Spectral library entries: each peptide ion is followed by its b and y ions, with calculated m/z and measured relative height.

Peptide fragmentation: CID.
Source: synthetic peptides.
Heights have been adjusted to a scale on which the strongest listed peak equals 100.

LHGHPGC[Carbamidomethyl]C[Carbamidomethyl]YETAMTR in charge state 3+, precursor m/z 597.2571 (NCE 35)
```text
223.119   2% = b4 2+
251.150   11% = b2
276.167   3% = y2
290.150   1% = y5 2+
308.172   2% = b3
380.171   4% = b7 2+
407.207   7% = y3
445.231   24% = b4
460.187   18% = b8 2+
478.244   10% = y4
516.218   2% = y8 2+
541.718   14% = b9 2+
542.283   6% = b5
579.292   43% = y5
606.240   9% = b10 2+
656.763   5% = b11 2+
673.270   100% = y11 2+
692.282   7% = b12 2+
708.334   19% = y6
741.800   2% = y12 2+
757.802   2% = b13 2+
759.336   2% = b7
770.310   64% = y13 2+
808.326   2% = b14 2+
838.840   6% = y14 2+
871.398   9% = y7
919.366   10% = b8
1031.428   4% = y8
1345.533   2% = y11
```

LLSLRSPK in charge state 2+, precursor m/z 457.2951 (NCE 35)
```text
147.113   3% = y1
227.175   19% = b2
244.166   5% = y2
314.207   6% = b3
331.198   4% = y3
335.716   8% = b6 2+
344.211   30% = y6 2+
384.242   4% = b7 2+
400.753   32% = y7 2+
427.292   2% = b4
487.299   7% = y4
583.393   7% = b5
600.383   10% = y5
670.425   16% = b6
687.415   100% = y6
767.477   3% = b7
800.499   6% = y7
```

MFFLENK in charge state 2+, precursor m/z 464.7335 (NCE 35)
```text
147.113   3% = y1
252.145   6% = y4 2+
261.156   61% = y2
279.116   38% = b2
325.679   3% = y5 2+
390.198   24% = y3
399.213   4% = y6 2+
426.185   31% = b3
503.282   21% = y4
539.269   14% = b4
650.351   100% = y5
668.311   33% = b5
782.354   1% = b6
797.419   24% = y6
```

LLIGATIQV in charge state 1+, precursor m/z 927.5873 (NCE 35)
```text
340.259   7% = b3
397.281   2% = b4
460.277   7% = y4
468.318   14% = b5
531.314   2% = y5
569.366   79% = b6
588.335   14% = y6
682.450   98% = b7
701.419   30% = y7
810.508   100% = b8
```

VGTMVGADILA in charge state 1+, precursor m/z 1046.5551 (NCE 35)
```text
488.254   2% = b5
502.287   5% = y5
559.309   2% = y6
616.312   7% = b7
658.377   11% = y7
731.339   18% = b8
789.417   5% = y8
844.423   78% = b9
890.465   4% = y9
947.487   5% = y10
957.507   100% = b10
```